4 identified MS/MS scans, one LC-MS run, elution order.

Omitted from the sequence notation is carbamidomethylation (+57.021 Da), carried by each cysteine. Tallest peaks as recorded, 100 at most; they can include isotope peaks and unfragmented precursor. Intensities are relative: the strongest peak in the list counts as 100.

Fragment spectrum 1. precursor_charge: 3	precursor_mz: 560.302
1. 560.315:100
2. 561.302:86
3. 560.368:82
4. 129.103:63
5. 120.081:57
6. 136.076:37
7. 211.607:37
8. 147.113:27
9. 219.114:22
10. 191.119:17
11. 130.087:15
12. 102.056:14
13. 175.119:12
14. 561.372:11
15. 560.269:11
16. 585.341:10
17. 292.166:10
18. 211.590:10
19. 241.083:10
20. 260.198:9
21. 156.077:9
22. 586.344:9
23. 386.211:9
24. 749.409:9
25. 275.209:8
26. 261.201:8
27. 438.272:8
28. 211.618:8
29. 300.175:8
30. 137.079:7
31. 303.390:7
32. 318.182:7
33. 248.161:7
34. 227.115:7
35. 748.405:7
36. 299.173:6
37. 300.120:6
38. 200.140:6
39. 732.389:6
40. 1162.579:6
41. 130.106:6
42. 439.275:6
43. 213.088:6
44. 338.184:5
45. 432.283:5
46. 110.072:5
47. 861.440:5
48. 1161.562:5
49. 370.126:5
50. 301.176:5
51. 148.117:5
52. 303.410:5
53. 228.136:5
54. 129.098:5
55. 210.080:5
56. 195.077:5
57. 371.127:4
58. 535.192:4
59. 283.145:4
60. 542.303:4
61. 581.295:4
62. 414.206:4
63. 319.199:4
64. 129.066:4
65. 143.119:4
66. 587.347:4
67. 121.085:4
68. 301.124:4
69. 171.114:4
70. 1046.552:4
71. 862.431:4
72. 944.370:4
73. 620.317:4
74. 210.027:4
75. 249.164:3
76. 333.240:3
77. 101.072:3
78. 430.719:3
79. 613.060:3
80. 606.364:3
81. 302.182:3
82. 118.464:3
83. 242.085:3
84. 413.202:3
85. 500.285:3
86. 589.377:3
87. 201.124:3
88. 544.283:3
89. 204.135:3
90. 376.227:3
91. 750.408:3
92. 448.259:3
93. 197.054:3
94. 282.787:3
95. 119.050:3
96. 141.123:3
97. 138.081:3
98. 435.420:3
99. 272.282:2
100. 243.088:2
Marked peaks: 102.056 (imm. E), 120.081 (imm. F), 121.085 (imm. F M+1), 129.103 (y1-H2O), 130.087 (y1-NH3), 130.106 (y1-H2O M+1), 147.113 (y1), 148.117 (y1 M+1), 191.119 (a2), 219.114 (b2), 248.161 (y2), 300.175 (b3-H2O), 318.182 (b3), 319.199 (y3), 432.283 (y4), 500.285 (b5-NH3), 581.295 (y11^2+), 732.389 (y7), 861.440 (y8), 1046.552 (y10)
Best match: FAVAKN(+0.98)GKEANDIATK picked at isotope +1 [fairly confident]
Residues whose order the peaks leave open: F1-A2, A4-K5, G7-K8, A10-D12

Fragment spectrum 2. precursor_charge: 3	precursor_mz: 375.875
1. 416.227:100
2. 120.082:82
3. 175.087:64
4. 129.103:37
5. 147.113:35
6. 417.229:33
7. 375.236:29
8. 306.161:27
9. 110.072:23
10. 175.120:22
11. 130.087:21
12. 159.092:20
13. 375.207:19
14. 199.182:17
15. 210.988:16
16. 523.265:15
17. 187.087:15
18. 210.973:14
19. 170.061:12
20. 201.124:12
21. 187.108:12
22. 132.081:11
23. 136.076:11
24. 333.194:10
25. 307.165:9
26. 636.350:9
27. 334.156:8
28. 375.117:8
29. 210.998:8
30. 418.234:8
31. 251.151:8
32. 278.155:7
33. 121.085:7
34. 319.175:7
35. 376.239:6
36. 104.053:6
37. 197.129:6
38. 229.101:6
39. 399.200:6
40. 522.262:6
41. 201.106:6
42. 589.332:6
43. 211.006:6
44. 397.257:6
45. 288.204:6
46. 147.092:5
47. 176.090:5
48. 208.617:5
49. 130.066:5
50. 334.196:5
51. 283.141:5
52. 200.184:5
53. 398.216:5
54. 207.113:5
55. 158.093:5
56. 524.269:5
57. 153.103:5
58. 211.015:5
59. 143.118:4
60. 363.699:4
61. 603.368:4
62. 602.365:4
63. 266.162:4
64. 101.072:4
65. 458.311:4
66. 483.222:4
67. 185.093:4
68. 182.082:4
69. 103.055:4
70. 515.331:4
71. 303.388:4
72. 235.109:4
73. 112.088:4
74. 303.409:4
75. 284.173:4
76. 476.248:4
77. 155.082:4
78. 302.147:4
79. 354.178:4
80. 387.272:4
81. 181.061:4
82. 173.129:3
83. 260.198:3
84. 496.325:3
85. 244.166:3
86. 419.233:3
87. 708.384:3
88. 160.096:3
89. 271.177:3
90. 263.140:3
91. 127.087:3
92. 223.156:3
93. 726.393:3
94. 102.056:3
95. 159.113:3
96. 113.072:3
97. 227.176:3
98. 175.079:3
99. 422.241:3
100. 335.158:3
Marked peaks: 102.056 (imm. E), 110.072 (imm. H), 120.082 (imm. F), 121.085 (imm. F M+1), 129.103 (y1-H2O), 130.087 (y1-NH3), 147.113 (y1), 266.162 (y2-H2O), 283.141 (b3), 284.173 (y2), 354.178 (b4), 397.257 (y3), 422.241 (y7^2+), 483.222 (b5), 496.325 (y4)
Best match: PNAAEFVIHK [fairly confident]
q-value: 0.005 | Protein match: 2-oxoglutarate dehydrogenase, mitochondrial (Ogdh1, A8JNU6) | Peptide ends: one end was not made by the enzyme | Residues whose order the peaks leave open: P1-A3

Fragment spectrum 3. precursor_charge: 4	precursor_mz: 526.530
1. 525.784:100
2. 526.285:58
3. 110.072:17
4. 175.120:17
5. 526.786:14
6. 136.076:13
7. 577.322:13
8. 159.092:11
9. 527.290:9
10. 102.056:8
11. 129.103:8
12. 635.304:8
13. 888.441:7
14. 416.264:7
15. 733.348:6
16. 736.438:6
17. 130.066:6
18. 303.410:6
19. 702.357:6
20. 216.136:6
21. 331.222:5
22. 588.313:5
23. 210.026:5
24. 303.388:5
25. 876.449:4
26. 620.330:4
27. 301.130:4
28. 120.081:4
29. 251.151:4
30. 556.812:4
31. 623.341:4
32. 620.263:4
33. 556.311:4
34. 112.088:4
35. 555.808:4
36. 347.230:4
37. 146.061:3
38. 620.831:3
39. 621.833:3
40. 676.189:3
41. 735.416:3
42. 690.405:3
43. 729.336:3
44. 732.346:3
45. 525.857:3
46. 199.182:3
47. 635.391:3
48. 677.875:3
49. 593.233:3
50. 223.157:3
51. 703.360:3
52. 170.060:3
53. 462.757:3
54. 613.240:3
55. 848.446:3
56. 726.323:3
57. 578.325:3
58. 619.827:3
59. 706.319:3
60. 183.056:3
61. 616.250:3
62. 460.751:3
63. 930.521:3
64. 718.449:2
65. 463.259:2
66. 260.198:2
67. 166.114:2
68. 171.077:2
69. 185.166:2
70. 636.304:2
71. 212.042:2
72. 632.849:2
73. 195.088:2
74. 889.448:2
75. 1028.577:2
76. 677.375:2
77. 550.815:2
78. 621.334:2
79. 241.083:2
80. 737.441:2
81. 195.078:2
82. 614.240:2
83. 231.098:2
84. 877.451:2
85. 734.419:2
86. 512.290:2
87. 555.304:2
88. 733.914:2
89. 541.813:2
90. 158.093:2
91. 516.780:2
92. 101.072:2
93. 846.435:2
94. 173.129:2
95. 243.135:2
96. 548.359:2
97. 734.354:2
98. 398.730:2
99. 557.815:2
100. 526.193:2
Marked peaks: 102.056 (a1), 110.072 (imm. H), 112.088 (imm. R-NH3), 120.081 (imm. F), 136.076 (imm. Y), 158.093 (y1-NH3), 175.120 (y1), 231.098 (a2), 241.083 (b2-H2O), 541.813 (y10-H2O^2+), 548.359 (y4), 550.815 (y10^2+), 593.233 (b5-H2O), 623.341 (y11-H2O^2+), 635.391 (y5), 706.319 (b6-H2O), 736.438 (y6), 737.441 (y6 M+1), 930.521 (y8)
Best match: EENTHIIYGLGHTSLFLR picked at isotope +3 [fairly confident]
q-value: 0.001 | Protein match: Mitochondrial ribonuclease P protein 1 homolog (rswl, Q7JUX9) | Residues whose order the peaks leave open: E1-Y8, G9-L10, G11-H12, L15-L17

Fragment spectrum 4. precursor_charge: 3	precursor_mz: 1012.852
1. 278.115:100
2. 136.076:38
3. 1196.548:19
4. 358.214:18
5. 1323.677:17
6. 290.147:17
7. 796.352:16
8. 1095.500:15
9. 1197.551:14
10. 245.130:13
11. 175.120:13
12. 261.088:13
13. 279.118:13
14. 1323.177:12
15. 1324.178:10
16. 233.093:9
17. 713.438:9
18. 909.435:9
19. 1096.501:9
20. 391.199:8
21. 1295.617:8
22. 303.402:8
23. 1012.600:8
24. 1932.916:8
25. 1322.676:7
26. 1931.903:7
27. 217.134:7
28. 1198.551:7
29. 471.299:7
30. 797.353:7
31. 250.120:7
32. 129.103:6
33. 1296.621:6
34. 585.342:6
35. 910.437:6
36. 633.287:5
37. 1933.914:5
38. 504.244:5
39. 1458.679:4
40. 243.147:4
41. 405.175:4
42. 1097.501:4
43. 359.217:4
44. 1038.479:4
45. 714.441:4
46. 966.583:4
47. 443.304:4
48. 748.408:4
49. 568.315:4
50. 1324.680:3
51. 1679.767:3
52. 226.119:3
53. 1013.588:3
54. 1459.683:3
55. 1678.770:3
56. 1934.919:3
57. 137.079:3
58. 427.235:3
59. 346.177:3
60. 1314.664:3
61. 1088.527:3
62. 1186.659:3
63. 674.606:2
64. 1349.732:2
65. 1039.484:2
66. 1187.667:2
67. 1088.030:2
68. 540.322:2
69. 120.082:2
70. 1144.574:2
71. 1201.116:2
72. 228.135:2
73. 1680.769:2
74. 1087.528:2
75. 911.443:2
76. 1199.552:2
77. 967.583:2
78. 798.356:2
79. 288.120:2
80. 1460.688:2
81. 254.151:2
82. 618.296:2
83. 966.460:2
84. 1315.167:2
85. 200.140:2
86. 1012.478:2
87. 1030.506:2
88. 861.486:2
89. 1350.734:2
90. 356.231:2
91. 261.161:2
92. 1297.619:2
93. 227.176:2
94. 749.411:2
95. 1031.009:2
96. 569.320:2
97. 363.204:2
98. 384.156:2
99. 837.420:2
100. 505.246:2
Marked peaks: 120.082 (imm. F), 136.076 (imm. Y), 137.079 (imm. Y M+1), 175.120 (y1), 200.140 (int(NI-CO)), 217.134 (int(PF-CO)), 227.176 (int(LL)), 228.135 (int(NI)), 243.147 (int(NK)), 245.130 (int(PF)), 250.120 (a2), 254.151 (int(PGV)), 261.088 (b2-NH3), 261.161 (int(FL)), 278.115 (b2), 279.118 (b2 M+1), 288.120 (int(TGE)), 290.147 (y2), 356.231 (int(LNK)), 358.214 (int(IPF)), 359.217 (int(IPF) M+1), 363.204 (a3), 384.156 (int(GYY)), 391.199 (b3), 405.175 (y3), 471.299 (int(IPFL)), 504.244 (y4), 505.246 (y4 M+1), 585.342 (int(PFLLN)), 618.296 (b5-NH3), 633.287 (y5), 713.438 (int(PFLLNK)), 714.441 (int(PFLLNK) M+1), 748.408 (b6), 749.411 (b6 M+1), 796.352 (y6), 797.353 (y6 M+1), 798.356 (y6 M+2), 861.486 (b7), 909.435 (y7), 910.437 (y7 M+1), 911.443 (y7 M+2), 966.460 (y17^2+), 1030.506 (y18^2+), 1031.009 (y18^2+ M+1), 1038.479 (y8), 1039.484 (y8 M+1), 1087.528 (y19^2+), 1088.030 (y19^2+ M+1), 1088.527 (y19^2+ M+2), 1095.500 (y9), 1096.501 (y9 M+1), 1097.501 (y9 M+2), 1196.548 (y10), 1197.551 (y10 M+1), 1198.551 (y10 M+2), 1199.552 (y10 M+3), 1295.617 (y11), 1296.621 (y11 M+1), 1297.619 (y11 M+2), 1322.676 (y23^2+), 1323.177 (y23^2+ M+1), 1323.677 (y23^2+ M+2), 1324.178 (y23^2+ M+3), 1458.679 (y12), 1459.683 (y12 M+1), 1460.688 (y12 M+2), 1678.770 (y14), 1679.767 (y14 M+1), 1680.769 (y14 M+2), 1931.903 (y17), 1932.916 (y17 M+1), 1933.914 (y17 M+2), 1934.919 (y17 M+3)
Best match: YNIPFLLNKPGVGYYVTGEIYEVDDR picked at isotope +2 [confident]
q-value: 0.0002 | Protein match: Troponin C-akin-1 protein (Tina-1, Q9W0Y1) | Residues whose order the peaks leave open: Y1-N2, P4-L6, P10-V12, G13-Y14

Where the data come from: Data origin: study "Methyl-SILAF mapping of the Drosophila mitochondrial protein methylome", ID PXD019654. The sample comes from Drosophila melanogaster. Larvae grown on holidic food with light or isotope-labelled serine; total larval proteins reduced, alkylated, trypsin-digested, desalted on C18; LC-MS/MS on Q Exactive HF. Protein cleavage by trypsin. Spectra were acquired by HCD fragmentation.